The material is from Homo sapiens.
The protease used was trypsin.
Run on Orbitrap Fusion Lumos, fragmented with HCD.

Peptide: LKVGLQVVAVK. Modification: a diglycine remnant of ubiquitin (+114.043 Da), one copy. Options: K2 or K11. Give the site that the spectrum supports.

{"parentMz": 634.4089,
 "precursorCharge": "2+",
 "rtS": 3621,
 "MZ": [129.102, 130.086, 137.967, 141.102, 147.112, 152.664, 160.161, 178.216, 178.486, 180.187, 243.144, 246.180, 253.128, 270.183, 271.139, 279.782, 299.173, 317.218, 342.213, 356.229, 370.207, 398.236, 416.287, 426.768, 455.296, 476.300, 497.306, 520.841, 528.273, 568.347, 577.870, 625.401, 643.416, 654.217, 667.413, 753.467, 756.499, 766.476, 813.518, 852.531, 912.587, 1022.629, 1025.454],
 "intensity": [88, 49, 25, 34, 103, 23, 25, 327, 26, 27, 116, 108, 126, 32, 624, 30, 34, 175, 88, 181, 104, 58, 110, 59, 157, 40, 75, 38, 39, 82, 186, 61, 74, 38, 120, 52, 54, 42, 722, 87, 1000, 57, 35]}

The site of modification is K2; the peptide is LK[+114.0429]VGLQVVAVK. Putting the modification on K2 matches b2 at 356.229, y8 at 813.518 and y9 at 912.587; putting it on K11 does not.

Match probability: 0.99
Fragment matches: 129.102 y1-H2O, 130.086 y1-NH3, 147.112 y1, 246.180 y2, 270.183 int. VGL, 299.173 int. GLQ, 317.218 y3, 342.213 int. K[+114.0429]V, 356.229 b2, 416.287 y4, 426.768 b7++, 455.296 b3, 476.300 b8++, 577.870 y10++, 625.401 b5, 643.416 y6, 753.467 b6, 756.499 y7, 813.518 y8, 852.531 b7, 912.587 y9, 1022.629 b9